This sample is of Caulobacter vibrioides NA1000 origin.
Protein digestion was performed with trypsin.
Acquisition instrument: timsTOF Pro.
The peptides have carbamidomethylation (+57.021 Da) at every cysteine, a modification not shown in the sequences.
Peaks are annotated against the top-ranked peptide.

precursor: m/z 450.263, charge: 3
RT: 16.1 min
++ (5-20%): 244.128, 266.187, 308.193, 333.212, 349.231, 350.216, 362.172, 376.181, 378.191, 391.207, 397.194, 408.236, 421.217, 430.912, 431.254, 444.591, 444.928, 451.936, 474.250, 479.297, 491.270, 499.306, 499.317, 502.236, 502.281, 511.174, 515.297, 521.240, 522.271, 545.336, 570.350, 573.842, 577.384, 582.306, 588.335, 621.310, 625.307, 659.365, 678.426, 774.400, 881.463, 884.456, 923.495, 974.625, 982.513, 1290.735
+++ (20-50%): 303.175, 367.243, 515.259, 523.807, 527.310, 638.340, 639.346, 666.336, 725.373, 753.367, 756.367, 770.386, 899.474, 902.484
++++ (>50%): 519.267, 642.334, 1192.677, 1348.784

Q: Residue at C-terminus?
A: The residue is arginine (R).

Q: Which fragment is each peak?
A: y2 303.175, y4 515.259, y10 1192.677, b3 367.243, b5 577.384, b6 678.426, b9++ 523.807, y6-NH3++ 378.191, y10-NH3++ 588.335, b3-H2O 349.231, b3-NH3 350.216, b9-NH3++ 515.297, prec-NH3+++ 444.591, prec 1348.784

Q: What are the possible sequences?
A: {"RPIPLTRPDQR": "99%"}

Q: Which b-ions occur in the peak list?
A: b3, b5, b6 and b9.

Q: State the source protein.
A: Succinyl-CoA:coenzyme A transferase (CCNA_03840, A0A0H3CG62), residues 204 to 214.